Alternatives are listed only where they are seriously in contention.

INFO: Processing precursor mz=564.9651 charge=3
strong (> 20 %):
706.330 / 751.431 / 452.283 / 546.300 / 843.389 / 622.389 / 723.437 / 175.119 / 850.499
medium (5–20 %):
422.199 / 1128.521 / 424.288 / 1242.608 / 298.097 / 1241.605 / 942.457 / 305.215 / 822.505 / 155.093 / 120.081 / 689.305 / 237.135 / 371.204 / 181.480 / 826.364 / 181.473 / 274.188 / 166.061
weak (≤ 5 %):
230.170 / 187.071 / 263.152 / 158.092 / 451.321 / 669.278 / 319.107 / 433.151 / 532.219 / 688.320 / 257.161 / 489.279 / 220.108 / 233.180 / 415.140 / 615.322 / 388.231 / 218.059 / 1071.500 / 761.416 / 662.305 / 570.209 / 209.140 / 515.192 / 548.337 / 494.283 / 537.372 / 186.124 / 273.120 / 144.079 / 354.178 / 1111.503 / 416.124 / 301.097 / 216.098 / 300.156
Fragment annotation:
  175.119 y1
  274.188 y2
  388.231 y3
  489.279 y4
  546.300 y5
  706.330 y6
  843.389 y7
  422.199 y7²⁺
  942.457 y8
  1071.500 y9
  1128.521 y10
  1241.605 y11
  452.283 b1
  622.389 b3
  751.431 b4
  850.499 b5
  494.283 b6²⁺
  158.092 y1-NH3
  257.161 y2-NH3
  371.204 y3-NH3
  688.320 y6-H2O
  689.305 y6-NH3
  826.364 y7-NH3
  1111.503 y10-NH3
  424.288 a1
  537.372 a2
  723.437 a4
  822.505 a5
  187.071 int GE
  209.140 int VH-CO
  216.098 int TN
  218.059 int C(cam)G
  237.135 int VH
  273.120 int GTN
  298.097 int HC(cam)
  300.156 int LGE
  301.097 int C(cam)GT-H2O
  319.107 int C(cam)GT
  433.151 int C(cam)GTN
  120.081 Imm-F
  305.215 cleaved tag
  1242.608 y11 isotope
Match: (tmtpro)-FLGEVHC(cam)GTNVR
ID confidence: 0.99
Other contenders: nothing close
Chemical formula: C67[13C]7H118N20[15N]2O21S; Precursor neutral mass: 1691.873 Da; Residues whose order the peaks leave open: none

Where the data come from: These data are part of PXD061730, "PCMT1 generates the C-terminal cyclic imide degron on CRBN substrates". The study's record names Homo sapiens and Mus musculus. Experimental condition: run type: fraction series; material: hippocampus; tmt channels: wild type and Crbn knockout mice (4 each); fraction: 14. The proteins were cleaved with trypsin. The fragmentation method was HCD, and the measurements were made on Orbitrap Eclipse.